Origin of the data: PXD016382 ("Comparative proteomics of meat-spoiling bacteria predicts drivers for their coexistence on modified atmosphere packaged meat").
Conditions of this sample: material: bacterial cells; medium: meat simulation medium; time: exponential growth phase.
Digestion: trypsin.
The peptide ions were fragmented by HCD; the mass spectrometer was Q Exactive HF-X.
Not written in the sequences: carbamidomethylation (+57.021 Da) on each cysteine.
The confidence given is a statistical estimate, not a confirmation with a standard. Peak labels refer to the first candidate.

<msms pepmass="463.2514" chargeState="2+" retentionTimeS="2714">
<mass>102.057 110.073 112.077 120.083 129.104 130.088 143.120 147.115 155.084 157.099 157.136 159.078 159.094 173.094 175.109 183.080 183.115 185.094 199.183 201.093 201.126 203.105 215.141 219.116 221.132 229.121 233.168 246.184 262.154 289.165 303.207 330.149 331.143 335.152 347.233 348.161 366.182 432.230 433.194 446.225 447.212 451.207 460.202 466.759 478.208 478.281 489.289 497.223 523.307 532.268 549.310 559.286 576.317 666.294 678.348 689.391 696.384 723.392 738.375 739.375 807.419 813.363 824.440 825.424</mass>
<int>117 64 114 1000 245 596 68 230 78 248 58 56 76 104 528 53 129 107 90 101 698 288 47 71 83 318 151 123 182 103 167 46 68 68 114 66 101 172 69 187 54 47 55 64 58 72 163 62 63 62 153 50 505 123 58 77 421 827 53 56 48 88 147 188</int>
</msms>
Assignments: y1 = 147.115, y2 = 246.184, y3 = 303.207, y4 = 489.289, y5 = 576.317, y6 = 723.392, y7 = 824.440, b2 = 203.105, y1-H2O = 129.104, y1-NH3 = 130.088, y7-NH3 = 807.419, b2-H2O = 185.094, a2 = 175.109, GV internal = 157.099, SWG internal = 331.143, imm F = 120.083, imm W = 159.094
Potential peptides:
#1 TTFSWGVK (high, 99%)
PTMs: none
Chemical formula: C44H64N10O12
Residues the ladder does not order: none
Likely interfering peptide: VEFAMTVK (2+), giving b2 = 229.121, y3 = 347.233, y5 = 549.310, y6 = 696.384, y7 = 825.424